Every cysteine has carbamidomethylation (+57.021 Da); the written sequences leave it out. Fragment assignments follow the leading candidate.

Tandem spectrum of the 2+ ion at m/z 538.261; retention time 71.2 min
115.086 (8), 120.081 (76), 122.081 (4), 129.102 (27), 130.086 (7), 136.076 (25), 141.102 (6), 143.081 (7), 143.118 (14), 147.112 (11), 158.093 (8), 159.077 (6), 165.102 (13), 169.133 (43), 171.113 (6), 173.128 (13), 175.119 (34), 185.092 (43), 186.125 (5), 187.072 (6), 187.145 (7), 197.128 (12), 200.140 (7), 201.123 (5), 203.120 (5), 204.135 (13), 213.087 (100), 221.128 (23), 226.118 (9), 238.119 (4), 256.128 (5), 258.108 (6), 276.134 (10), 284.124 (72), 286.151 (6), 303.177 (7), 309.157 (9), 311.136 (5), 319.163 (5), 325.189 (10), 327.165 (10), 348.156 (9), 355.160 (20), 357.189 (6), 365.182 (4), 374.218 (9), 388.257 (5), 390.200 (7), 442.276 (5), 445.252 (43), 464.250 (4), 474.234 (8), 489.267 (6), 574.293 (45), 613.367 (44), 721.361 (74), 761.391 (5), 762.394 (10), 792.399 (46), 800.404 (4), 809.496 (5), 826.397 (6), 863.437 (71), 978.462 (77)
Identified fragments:
175.119 → y1 +R
303.177 → y3 +GA
374.218 → y4 +A
445.252 → y5 +A
574.293 → y6 +E
721.361 → y7 +F
792.399 → y8 +A
863.437 → y9 +A
978.462 → y10 +D
213.087 → b2 +PD
284.124 → b3 +A
355.160 → b4 +A
158.093 → y1-NH3
286.151 → y3-NH3
357.189 → y4-NH3
185.092 → a2
256.128 → a3
327.165 → a4
115.086 → internal AA-CO
143.081 → internal AA
159.077 → internal DA-CO
187.072 → internal DA
258.108 → internal DAA
348.156 → internal AFE
120.081 → immonium F
Ranking:
#1 PDAAFEAAGAR, 99%
Modifications: none | Molecular formula: C46H70N14O16 | Cleavages seen: 9 of 10 | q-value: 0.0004 | Source protein: NAD(P) transhydrogenase subunit alpha part 1 (pntAa, Q1LJ40) | Location: 74-84 | Protein's organism: Cupriavidus metallidurans | Observed mass: 1074.507 Da

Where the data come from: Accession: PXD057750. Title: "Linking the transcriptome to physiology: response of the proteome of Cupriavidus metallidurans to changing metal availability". This one is from Cupriavidus metallidurans CH34. Sample conditions: medium: Tris-buffered mineral salt medium with sodium gluconate. Enzyme used for proteolysis: trypsin. The fragmentation method was HCD, and the measurements were made on Orbitrap Exploris 480.